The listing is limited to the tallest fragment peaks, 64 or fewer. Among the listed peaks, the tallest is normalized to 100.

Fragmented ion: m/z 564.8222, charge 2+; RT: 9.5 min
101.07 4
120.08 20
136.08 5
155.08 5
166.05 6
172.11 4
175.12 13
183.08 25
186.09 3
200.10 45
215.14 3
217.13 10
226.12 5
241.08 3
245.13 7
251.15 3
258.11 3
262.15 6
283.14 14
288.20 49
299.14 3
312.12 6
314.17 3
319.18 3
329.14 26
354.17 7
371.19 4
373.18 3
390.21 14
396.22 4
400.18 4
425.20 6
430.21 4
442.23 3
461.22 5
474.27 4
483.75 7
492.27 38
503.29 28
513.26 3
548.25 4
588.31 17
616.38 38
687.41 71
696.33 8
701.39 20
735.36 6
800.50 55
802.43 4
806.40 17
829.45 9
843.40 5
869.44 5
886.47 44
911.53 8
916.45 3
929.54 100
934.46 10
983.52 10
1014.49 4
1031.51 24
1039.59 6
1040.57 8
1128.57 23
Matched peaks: 175.12 y1+ | 262.15 y2+ | 390.21 y3+ | 503.29 y4+ | 616.38 y5+ | 687.41 y6+ | 800.50 y7+ | 929.54 y8+ | 200.10 b2+ | 329.14 b3+ | 442.23 b4+ | 513.26 b5+ | 373.18 y3-NH3+ | 911.53 y8-H2O+ | 1039.59 y9-H2O+ | 1040.57 y9-NH3+ | 183.08 b2-NH3+ | 312.12 b3-NH3+ | 425.20 b4-NH3+ | 172.11 a2+ | 314.17 ELA internal | 371.19 QEL internal | 101.07 imm Q
Interpretation: AQELALLQSR (confidence 99%)
Modifications: none
Precursor mass error: -0.0 ppm
Cleavages seen: 8 of 9
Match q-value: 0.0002
Precursor neutral mass: 1127.630 Da
Order taken from the database: A1-Q2

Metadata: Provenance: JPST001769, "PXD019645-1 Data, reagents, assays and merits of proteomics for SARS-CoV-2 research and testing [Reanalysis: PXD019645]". The proteins underwent trypsin digestion. Data were collected on Orbitrap Fusion Lumos.